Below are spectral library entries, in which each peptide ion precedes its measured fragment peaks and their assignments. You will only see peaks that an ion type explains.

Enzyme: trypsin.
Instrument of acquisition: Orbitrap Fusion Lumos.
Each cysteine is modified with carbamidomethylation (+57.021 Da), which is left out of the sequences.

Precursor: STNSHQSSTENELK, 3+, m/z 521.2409
[
101.07 / 150 [Imm-Q]
110.07 / 185 [Imm-H]
129.10 / 378 [y1-18]
130.08 / 265 [y1-17]
147.11 / 449 [y1]
161.09 / 757 [a2]
189.09 / 453 [b2]
225.10 / 239 [int. SH]
244.09 / 198 [int. EN]
260.19 / 551 [y2]
319.13 / 177 [b6-18(2+)]
586.78 / 303 [y10(2+)]
614.31 / 194 [y5-18]
632.32 / 202 [y5]
678.31 / 200 [y12-18(2+)]
678.80 / 310 [y12-17(2+)]
729.32 / 199 [y13-17(2+)]
733.37 / 309 [y6]
820.40 / 276 [y7]
907.44 / 741 [y8]
1017.47 / 213 [y9-18]
1018.46 / 240 [y9-17]
1035.48 / 517 [y9]
1373.62 / 999 [y12]
]
Reliability: very strong

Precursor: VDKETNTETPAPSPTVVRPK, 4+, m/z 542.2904
[
102.05 / 54 [Imm-E]
129.10 / 68 [y1-18]
141.10 / 97 [int. PA-28]
157.10 / 55 [int. PS-28]
169.10 / 129 [int. PA]
171.11 / 44 [int. TP-28]
185.09 / 95 [int. PS]
187.11 / 41 [a2]
199.11 / 61 [int. TP]
213.09 / 34 [int. ET-18]
215.10 / 37 [b2]
231.10 / 45 [int. ET]
270.14 / 38 [int. TPA]
353.18 / 30 [int. PAPS]
499.33 / 154 [y4]
526.32 / 84 [y10(2+)]
573.28 / 40 [b5]
598.40 / 150 [y5]
687.33 / 74 [b6]
699.45 / 138 [y6]
770.37 / 140 [b7-18]
778.49 / 53 [y7-18]
788.38 / 85 [b7]
796.50 / 943 [y7]
883.54 / 204 [y8]
899.40 / 60 [b8-18]
917.42 / 44 [b8]
962.57 / 131 [y9-18]
980.59 / 999 [y9]
1000.45 / 46 [b9-18]
1051.63 / 50 [y10]
1148.68 / 71 [y11]
1168.54 / 67 [b11-18]
1249.72 / 166 [y12]
]
Reliability: very strong

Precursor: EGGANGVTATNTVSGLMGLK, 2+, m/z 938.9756
[
129.10 / 81 [y1-18]
147.11 / 95 [y1]
169.06 / 85 [b2-18]
172.07 / 97 [int. NG]
186.09 / 89 [int. AN]
243.11 / 135 [int. GAN]
244.09 / 102 [b3]
271.14 / 74 [int. NGV]
297.12 / 132 [b4-18]
300.13 / 83 [int. GGAN]
317.22 / 240 [y3]
412.15 / 189 [b5-17]
448.26 / 374 [y4]
468.18 / 347 [b6-18]
469.17 / 313 [b6-17]
561.35 / 107 [y5]
618.37 / 316 [y6]
705.40 / 633 [y7]
804.46 / 197 [y8]
905.51 / 180 [y9]
1019.55 / 240 [y10]
1120.60 / 513 [y11]
1191.64 / 330 [y12]
1274.67 / 155 [y13-18]
1292.69 / 999 [y13]
]
Reliability: very strong

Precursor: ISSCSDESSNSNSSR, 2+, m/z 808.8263
[
133.04 / 208 [Imm-C(cam)]
173.13 / 157 [a2]
175.12 / 106 [y1]
183.11 / 84 [b2-18]
201.12 / 183 [b2]
220.07 / 120 [int. SC-28]
248.07 / 225 [int. SC]
262.15 / 66 [y2]
270.14 / 110 [b3-18]
317.09 / 117 [int. SSC-18]
335.10 / 77 [int. SSC]
349.18 / 143 [y3]
363.10 / 92 [int. CSD]
450.13 / 71 [int. SCSD]
463.23 / 135 [y4]
550.26 / 165 [y5]
664.30 / 204 [y6]
734.31 / 65 [y7-17]
751.33 / 447 [y7]
821.33 / 50 [y8-17]
838.36 / 999 [y8]
949.39 / 242 [y9-18]
967.41 / 638 [y9]
1082.44 / 593 [y10]
1151.45 / 97 [y11-18]
1152.44 / 92 [y11-17]
1169.46 / 987 [y11]
1329.49 / 238 [y12]
1416.53 / 175 [y13]
1503.56 / 217 [y14]
]
Reliability: very strong

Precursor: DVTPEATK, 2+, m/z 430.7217
[
102.05 / 28 [Imm-E]
129.10 / 81 [y1-18]
130.09 / 51 [y1-17]
147.11 / 96 [y1]
171.11 / 29 [int. TP-28]
187.11 / 999 [a2]
199.11 / 70 [int. TP]
215.10 / 214 [b2]
227.10 / 81 [int. PE]
230.15 / 21 [y2-18]
248.16 / 76 [y2]
298.14 / 106 [b3-18]
310.14 / 33 [int. TPE-18]
316.15 / 34 [b3]
319.20 / 159 [y3]
328.15 / 40 [int. TPE]
399.19 / 104 [int. TPEA]
448.24 / 70 [y4]
527.28 / 37 [y5-18]
545.29 / 485 [y5]
628.33 / 80 [y6-18]
646.34 / 379 [y6]
]
Reliability: very strong